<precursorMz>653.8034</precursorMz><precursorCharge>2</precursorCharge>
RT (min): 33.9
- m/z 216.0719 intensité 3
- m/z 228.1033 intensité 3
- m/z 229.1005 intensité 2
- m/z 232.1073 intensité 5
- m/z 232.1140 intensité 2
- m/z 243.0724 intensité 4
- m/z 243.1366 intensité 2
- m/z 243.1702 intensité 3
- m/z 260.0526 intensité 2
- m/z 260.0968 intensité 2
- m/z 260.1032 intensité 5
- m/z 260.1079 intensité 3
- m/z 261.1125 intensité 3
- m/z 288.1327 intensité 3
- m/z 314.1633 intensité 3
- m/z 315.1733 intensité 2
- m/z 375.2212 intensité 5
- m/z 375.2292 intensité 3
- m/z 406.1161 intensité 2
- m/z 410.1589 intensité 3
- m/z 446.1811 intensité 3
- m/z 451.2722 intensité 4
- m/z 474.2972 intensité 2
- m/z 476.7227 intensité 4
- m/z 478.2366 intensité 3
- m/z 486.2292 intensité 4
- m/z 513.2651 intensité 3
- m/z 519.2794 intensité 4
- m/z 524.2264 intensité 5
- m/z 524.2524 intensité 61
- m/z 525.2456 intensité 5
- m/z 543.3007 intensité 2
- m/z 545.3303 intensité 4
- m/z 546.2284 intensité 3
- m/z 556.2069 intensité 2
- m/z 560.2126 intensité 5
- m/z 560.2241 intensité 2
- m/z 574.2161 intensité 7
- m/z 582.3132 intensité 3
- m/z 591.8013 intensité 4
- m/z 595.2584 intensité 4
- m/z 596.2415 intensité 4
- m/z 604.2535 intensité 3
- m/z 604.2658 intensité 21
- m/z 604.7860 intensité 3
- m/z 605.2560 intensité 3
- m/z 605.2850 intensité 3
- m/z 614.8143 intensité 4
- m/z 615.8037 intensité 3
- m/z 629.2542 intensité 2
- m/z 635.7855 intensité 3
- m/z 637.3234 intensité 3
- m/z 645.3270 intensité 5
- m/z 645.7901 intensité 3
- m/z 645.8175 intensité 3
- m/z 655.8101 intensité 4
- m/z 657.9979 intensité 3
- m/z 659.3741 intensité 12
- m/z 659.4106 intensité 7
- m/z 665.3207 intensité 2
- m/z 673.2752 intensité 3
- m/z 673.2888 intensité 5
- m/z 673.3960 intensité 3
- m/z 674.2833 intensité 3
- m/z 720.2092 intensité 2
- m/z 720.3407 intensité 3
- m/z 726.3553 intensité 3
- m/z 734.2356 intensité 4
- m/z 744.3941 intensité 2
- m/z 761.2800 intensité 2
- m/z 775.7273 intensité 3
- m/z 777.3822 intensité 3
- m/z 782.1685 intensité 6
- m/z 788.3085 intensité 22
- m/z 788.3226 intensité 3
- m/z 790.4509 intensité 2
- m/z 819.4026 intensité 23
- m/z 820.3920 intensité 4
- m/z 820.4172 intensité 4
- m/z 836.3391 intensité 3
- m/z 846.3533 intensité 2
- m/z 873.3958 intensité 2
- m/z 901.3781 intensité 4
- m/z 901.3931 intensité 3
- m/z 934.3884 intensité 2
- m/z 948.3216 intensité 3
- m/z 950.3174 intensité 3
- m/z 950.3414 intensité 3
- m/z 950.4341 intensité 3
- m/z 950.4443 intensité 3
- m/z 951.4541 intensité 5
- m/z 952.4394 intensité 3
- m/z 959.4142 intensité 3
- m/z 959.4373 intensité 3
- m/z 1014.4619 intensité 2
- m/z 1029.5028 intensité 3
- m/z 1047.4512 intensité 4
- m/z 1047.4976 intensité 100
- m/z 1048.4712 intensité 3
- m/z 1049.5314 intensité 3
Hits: {"VC[Carbamidomethyl]PMC[Carbamidomethyl]NAVDIK": "99%"}
PTMs: carbamidomethylation on C2 and carbamidomethylation on C5
Formula: C53H91N15O17S3
Precursor error: +3.3 ppm
Bonds covered: 8 of 10
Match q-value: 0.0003
From protein: Chromosome partition protein Smc (NEF87_004941, A0ABY6HYP9)
Organism: Candidatus Lokiarchaeum
Precursor neutral mass: 1305.592 Da
Residues whose order the peaks leave open: D9-K11
Peak labels:
ion	m/z
y3	375.2212
y4	474.2972
y5	545.3303
y6	659.3741
y7	819.4026
y8	950.4443
y9	1047.4976
y9²⁺	524.2524
y10²⁺	604.2658
b2	260.1079
y2-NH3	243.1702
y10-H2O²⁺	595.2584
a2	232.1140
internal PM	229.1005
internal PMC[Carbamidomethyl]NA	574.2161

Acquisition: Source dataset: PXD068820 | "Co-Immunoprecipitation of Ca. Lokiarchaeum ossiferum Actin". Sample origin: Candidatus Lokiarchaeum ossiferum. Sample conditions: material: formaldehyde-crosslinked cell lysate; treatment: anti-Lokiactin antibody pull-down; extract: immunoprecipitation, on-bead digest. Digestion was done with trypsin. Data were collected on timsTOF HT.